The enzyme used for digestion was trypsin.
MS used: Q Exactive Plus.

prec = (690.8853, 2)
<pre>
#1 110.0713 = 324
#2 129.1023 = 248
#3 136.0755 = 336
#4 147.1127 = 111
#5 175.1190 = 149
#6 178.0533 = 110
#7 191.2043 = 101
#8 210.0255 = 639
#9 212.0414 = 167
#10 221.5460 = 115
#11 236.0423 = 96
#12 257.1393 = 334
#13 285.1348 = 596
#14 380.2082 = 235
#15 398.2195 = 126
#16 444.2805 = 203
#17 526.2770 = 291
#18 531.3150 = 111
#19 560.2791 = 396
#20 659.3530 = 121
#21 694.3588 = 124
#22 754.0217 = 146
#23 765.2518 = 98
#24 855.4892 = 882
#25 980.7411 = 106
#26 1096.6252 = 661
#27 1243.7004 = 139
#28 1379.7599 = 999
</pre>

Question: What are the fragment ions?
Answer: 147.1127 -> y1 +K | 444.2805 -> y4 +PSL | 531.3150 -> y5 +S | 855.4892 -> y9 | 1096.6252 -> y11 +LQ | 1243.7004 -> y12 +F | 285.1348 -> b2 +HF | 398.2195 -> b3 +L | 526.2770 -> b4 +Q | 694.3588 -> b6 +PA | 129.1023 -> y1-H2O | 380.2082 -> b3-H2O | 257.1393 -> a2 | 110.0713 -> immonium H

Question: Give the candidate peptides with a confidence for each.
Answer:
  HFLQPAGVSPSLK [confident]

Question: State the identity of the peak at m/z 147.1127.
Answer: That's y1 at m/z 147.1127, in other words the last residue (K), charge 1+.

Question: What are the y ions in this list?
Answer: y1, y4, y5, y9, y11 and y12.

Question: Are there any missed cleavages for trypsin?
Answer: The peptide contains none.